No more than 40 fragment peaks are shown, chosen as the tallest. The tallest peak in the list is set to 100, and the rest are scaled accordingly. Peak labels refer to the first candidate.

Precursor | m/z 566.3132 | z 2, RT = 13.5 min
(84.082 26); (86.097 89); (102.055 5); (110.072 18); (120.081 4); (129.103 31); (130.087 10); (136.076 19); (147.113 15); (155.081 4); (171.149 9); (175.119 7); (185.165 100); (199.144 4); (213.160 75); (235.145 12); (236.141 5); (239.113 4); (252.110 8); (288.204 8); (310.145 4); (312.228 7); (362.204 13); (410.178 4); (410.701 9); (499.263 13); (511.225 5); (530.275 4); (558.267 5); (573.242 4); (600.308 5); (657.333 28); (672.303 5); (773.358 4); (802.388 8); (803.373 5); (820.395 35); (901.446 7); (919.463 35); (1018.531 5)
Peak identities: 185.165 (a2); 86.097 (immonium L/I); 213.160 (b2); 919.463 (y8); 820.395 (y7); 129.103 (y1-H2O); 657.333 (y6); 84.082 (immonium K-NH3); 136.076 (immonium Y); 110.072 (immonium H); 147.113 (y1); 362.204 (y3); 499.263 (y4); 130.087 (y1-NH3); 171.149 (VV-CO internal); 410.701 (y7^2); 802.388 (y7-H2O); 252.110 (HN internal); 312.228 (b3); 901.446 (y8-H2O); 1018.531 (y9); 600.308 (y5); 803.373 (y7-NH3); 410.178 (GTHN internal); 199.144 (VV internal); 239.113 (TH internal)
Best hit: IVVYGTHNTK (firm, 99%)
Mods: none
Elemental formula: C51H82N14O15
Theoretical neutral mass: 1130.6084 Da
Mass error: +3.0 ppm
Explained intensity: 88%
Taxon: Plasmodium falciparum
Observed mass: 1130.612 Da

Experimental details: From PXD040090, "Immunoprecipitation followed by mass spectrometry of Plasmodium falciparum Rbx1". organism=Plasmodium falciparum 3D7. Conditions of this sample: genotype: episomal PfRbx1-myc expression; treatment: Myc-Trap immunoprecipitation; extract: anti-Myc immunoprecipitate eluate. Proteins were proteolysed with trypsin. Instrument = Q Exactive HF; fragmentation = HCD.